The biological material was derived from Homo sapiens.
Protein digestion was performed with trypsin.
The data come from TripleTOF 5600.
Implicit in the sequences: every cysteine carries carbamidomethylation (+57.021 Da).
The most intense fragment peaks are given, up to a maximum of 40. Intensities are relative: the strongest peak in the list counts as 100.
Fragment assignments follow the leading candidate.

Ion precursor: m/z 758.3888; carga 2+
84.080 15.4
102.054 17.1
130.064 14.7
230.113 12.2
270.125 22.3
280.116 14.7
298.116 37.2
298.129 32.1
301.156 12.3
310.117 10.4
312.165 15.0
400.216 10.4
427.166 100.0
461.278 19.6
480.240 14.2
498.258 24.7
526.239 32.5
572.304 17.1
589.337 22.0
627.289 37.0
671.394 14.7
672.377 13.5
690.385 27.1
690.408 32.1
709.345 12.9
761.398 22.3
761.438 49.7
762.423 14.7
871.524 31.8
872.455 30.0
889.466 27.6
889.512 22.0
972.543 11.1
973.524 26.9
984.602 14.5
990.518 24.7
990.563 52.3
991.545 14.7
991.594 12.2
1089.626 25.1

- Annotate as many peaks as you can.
  461.278 y4, 589.337 y5 +Q, 690.385 y6 +T, 761.438 y7 +A, 889.466 y8 +Q, 990.518 y9 +T, 298.116 b2 +[-17.0265]-QW, 427.166 b3 +E, 526.239 b4 +V, 627.289 b5 +T, 572.304 y5-NH3, 672.377 y6-H2O, 872.455 y8-NH3, 973.524 y9-NH3, 280.116 b2-H2O, 270.125 a2, 301.156 internal TQA, 84.080 imm(K-NH3)

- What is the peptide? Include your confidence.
  [-17.0265]-QWEVTQATQNTVK
Match confidence: 0.99

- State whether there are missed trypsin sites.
  None.

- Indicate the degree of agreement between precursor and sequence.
  The theoretical value, m/z 758.3755, yields a relative error of +17.5 ppm.

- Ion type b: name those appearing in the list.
  b2, b3, b4 and b5.